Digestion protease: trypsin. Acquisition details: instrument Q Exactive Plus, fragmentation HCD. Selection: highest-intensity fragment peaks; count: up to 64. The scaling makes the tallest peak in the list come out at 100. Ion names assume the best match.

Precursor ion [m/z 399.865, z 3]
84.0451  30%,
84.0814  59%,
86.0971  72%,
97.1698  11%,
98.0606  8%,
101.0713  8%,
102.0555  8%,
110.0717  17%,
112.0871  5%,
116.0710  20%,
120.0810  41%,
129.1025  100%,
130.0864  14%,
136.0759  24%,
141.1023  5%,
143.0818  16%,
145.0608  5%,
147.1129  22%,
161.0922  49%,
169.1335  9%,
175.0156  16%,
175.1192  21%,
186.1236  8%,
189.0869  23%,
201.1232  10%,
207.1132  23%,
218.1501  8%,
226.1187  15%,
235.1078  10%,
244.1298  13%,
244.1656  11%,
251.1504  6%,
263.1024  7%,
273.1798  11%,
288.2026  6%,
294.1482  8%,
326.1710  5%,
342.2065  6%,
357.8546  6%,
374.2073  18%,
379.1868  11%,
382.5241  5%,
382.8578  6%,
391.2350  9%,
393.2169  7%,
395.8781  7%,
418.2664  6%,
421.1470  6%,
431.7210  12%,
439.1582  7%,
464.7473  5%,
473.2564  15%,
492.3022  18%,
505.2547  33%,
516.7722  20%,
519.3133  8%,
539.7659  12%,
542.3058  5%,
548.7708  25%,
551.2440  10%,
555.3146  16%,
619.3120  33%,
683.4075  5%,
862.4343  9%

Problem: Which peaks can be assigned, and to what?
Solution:
- 147.1129: y1 +K
- 294.1482: y2 +M(+15.99)
- 393.2169: y3 +V
- 619.3120: y5 +PE
- 374.2073: y6^2 +K
- 862.4343: y7 +D
- 431.7210: y7^2
- 505.2547: y8^2 +F
- 548.7708: y9^2 +S
- 189.0869: b2 +TS
- 129.1025: y1-H2O
- 130.0864: y1-NH3
- 555.3146: y5-CH4SO
- 683.4075: y6-CH4SO
- 342.2065: y6-CH4SO^2
- 473.2564: y8-CH4SO^2
- 516.7722: y9-CH4SO^2
- 539.7659: y9-H2O^2
- 161.0922: a2
- 326.1710: internal-PEV
- 84.0451: imm(E-H2O)
- 84.0814: imm(K-NH3)
- 102.0555: imm(E)
- 120.0810: imm(F)

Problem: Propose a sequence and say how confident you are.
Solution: TSFDKPEVM(+15.99)K (prob. 0.99)

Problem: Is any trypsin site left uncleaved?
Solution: No, none.

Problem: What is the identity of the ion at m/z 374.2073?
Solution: That peak, m/z 374.2073, is y6^2: the last 6 residues (KPEVMK), charge 2+.